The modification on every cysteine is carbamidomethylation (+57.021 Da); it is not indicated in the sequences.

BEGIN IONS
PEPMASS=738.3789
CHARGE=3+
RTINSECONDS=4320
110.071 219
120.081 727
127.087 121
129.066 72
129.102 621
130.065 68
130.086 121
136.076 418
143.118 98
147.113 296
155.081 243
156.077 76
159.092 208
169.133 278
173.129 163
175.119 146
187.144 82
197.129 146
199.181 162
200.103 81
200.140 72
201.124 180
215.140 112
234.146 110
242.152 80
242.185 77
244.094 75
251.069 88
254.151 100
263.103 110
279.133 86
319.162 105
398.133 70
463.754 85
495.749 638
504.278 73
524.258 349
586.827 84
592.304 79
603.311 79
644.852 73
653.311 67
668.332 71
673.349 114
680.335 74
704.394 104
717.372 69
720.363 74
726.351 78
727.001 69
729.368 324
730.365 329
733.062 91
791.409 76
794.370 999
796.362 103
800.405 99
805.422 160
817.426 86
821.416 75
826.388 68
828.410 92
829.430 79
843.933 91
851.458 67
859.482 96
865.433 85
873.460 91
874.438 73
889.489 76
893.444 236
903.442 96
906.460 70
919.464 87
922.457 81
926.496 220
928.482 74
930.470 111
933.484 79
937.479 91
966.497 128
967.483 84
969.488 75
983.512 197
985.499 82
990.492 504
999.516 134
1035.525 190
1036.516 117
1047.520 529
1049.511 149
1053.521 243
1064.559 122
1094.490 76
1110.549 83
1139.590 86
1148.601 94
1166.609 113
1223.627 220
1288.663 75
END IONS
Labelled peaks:
  147.113 y1 +K
  319.162 y3 +GD
  680.335 y6 +M[Oxidation]LT
  794.370 y8 +GG
  893.444 y9 +V
  990.492 y10 +P
  495.749 y10++
  1047.520 y11 +G
  524.258 y11++
  242.185 b2 +IK
  504.278 b4 +FD
  704.394 b6 +SI
  851.458 b7 +F
  966.497 b8 +D
  1053.521 b9 +S
  1166.609 b10 +L
  1223.627 b11 +G
  129.102 y1-H2O
  130.086 y1-NH3
  673.349 y7-CH4SO
  926.496 y10-CH4SO
  983.512 y11-CH4SO
  1035.525 b9-H2O
  1148.601 b10-H2O
  603.311 b11-H2O++
  730.365 b14-NH3++
  967.483 b19-H2O++
  127.087 internal GP-CO
  155.081 internal GP
  169.133 internal PV-CO
  173.129 internal SI-CO
  187.144 internal LT-CO
  197.129 internal PV
  201.124 internal SI
  215.140 internal LT
  254.151 internal GPV
  263.103 internal FD
  120.081 Imm-F
Matches: {"IKFDSIFDSLGPVGGM[Oxidation]LTGDK": "confident, 99%"}
Modifications: oxidation on M16
Monoisotopic mass: 2212.1086 Da
Precursor error: +2.8 ppm
Bond coverage: 13 of 20
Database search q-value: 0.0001
Measured neutral mass: 2212.115 Da
Order taken from the database: I1-K2, F3-D4, S5-I6, M16-T18, G19-D20

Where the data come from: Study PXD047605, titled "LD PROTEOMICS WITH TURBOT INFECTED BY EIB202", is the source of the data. Organism(s): Scophthalmus maximus. The protein sample was treated with trypsin for digestion. Instrument: Q Exactive HF; fragmentation: HCD.